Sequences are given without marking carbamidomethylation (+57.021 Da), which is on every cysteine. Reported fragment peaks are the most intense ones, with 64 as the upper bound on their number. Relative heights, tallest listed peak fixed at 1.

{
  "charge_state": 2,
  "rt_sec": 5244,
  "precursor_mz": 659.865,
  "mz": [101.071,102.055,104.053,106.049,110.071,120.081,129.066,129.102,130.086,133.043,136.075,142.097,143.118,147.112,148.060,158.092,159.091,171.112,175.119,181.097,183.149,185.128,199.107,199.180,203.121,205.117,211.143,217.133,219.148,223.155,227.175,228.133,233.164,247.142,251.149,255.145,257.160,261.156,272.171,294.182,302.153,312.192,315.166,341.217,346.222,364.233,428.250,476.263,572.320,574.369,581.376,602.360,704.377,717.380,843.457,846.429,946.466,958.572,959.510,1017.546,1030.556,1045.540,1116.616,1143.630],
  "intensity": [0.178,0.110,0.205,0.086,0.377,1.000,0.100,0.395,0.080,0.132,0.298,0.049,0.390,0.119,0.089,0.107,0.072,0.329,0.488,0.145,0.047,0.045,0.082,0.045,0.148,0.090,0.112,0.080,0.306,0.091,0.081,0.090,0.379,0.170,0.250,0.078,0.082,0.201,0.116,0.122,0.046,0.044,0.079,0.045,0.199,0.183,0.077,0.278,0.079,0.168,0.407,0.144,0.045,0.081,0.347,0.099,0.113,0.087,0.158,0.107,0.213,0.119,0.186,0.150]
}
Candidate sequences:
- TLPELYELVNK [90%]
Modified residues: none | Elemental formula: C61H99N13O19 | Share of listed intensity explained: 17% | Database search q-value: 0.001 | Taxon: Felis catus | Residues whose order the peaks leave open: T1-P3, E4-Y6
Fragment ions: 102.055 (immonium E); 129.102 (y1-18); 130.086 (y1-17); 136.075 (immonium Y); 147.112 (y1); 261.156 (y2); 294.182 (b3-18); 312.192 (b3); 602.360 (y5); 717.380 (b6); 846.429 (b7); 959.510 (b8)

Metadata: The sample derives from Felis catus. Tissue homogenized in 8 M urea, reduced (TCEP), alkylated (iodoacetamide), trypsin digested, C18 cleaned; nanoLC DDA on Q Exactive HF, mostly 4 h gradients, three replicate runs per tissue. Sample details: material: brain tissue; health: healthy. The proteins had been digested by trypsin. Acquisition: HCD on Q Exactive HF.